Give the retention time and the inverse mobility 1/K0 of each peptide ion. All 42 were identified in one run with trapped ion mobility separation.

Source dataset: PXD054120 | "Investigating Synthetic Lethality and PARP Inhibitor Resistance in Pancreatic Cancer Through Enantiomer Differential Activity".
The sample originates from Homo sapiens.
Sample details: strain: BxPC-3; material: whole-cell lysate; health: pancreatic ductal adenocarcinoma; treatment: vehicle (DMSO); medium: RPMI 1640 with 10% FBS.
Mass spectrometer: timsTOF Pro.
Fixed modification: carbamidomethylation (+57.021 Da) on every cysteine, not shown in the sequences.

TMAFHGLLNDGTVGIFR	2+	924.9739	43.5	1.119
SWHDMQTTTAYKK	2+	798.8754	16.3	1.024
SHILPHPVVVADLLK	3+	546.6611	35.5	0.846
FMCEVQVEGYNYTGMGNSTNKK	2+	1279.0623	31.6	1.231
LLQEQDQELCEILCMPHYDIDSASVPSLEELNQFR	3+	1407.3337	55.8	1.135
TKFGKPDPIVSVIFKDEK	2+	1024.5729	32.4	1.191
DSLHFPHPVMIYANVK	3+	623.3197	36.7	0.833
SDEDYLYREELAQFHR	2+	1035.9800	33.1	1.143
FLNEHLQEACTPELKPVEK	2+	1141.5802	28.1	1.197
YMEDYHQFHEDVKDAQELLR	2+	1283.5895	35.2	1.234
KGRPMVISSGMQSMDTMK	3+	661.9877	24.1	0.838
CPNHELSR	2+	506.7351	10.4	0.819
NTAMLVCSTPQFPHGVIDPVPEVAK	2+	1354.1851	42.3	1.353
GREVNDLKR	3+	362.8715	10.3	0.686
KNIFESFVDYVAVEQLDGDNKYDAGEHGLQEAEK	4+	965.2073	48.2	1.084
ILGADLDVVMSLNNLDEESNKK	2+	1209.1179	46.9	1.348
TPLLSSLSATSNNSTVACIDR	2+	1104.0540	37.9	1.176
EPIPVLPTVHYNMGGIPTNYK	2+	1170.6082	41.3	1.224
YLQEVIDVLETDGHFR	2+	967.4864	47.8	1.207
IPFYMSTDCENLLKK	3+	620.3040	36.4	0.843
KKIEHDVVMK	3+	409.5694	8.9	0.728
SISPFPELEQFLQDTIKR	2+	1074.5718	57.3	1.260
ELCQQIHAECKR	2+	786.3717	13.4	1.018
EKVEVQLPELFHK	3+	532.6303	34.6	0.791
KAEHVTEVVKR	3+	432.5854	8.9	0.735
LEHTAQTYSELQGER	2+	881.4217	18.9	1.042
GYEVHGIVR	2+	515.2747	18.4	0.827
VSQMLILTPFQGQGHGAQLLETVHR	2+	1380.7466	42.1	1.358
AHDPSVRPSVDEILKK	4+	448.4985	22.1	0.742
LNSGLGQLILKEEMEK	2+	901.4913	37.2	1.156
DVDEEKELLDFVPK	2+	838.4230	43.5	1.052
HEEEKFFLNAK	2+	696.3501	20.8	0.984
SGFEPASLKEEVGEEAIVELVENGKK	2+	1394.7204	43.7	1.310
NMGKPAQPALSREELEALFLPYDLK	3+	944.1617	46.8	1.005
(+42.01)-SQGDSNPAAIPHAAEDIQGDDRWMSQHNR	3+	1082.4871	31.4	1.015
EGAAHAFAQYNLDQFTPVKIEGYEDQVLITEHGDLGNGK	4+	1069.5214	45.8	1.122
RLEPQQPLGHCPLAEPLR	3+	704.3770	27.6	0.880
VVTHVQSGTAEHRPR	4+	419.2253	9.1	0.706
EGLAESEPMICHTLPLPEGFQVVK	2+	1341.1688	46.1	1.322
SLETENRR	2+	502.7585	10.1	0.813
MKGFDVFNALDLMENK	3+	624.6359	50.3	0.810
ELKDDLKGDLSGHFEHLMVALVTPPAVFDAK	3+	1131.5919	52.2	1.073